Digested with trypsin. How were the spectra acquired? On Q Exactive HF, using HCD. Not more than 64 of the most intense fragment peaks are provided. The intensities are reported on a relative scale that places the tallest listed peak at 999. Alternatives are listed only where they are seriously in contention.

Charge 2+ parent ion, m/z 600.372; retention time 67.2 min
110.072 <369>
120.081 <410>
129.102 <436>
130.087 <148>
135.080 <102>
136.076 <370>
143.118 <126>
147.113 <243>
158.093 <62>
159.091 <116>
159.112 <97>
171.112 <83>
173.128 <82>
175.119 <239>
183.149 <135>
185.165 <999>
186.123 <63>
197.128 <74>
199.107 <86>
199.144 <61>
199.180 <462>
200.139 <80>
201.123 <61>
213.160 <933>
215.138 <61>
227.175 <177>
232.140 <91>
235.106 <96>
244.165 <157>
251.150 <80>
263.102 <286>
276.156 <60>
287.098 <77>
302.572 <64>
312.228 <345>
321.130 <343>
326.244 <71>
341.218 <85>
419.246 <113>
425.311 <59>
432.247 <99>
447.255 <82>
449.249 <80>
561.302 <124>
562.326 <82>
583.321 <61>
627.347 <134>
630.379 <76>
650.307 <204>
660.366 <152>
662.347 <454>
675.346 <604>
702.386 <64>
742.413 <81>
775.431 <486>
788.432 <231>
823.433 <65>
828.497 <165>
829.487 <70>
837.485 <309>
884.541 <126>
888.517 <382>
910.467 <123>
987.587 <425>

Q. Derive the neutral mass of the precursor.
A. That works out to 1198.729 Da: (m/z − 1.00728) × 2.

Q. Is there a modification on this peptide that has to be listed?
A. Nope.

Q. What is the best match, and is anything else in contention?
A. IVVLITNSNVK (99%)

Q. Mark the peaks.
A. 129.102 = y1-H2O, 130.087 = y1-NH3, 147.113 = y1, 185.165 = a2, 213.160 = b2, 312.228 = b3, 326.244 = int(VLI), 425.311 = b4, 447.255 = y4, 561.302 = y5, 662.347 = y6, 775.431 = y7, 888.517 = y8, 987.587 = y9

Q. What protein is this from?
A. C2HC/C3H-type domain-containing protein (GEV33_003076, A0A8J6LEC7), residues 160 to 170.

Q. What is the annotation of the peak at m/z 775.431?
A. The identity of the m/z 775.431 peak is y7: the last 7 residues (ITNSNVK), charge 1+.

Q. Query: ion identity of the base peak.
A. At m/z 185.165 the ion is a2, which denotes the first 2 residues (IV), charge 1+, minus CO.

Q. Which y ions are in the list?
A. y1, y4, y5, y6, y7, y8 and y9.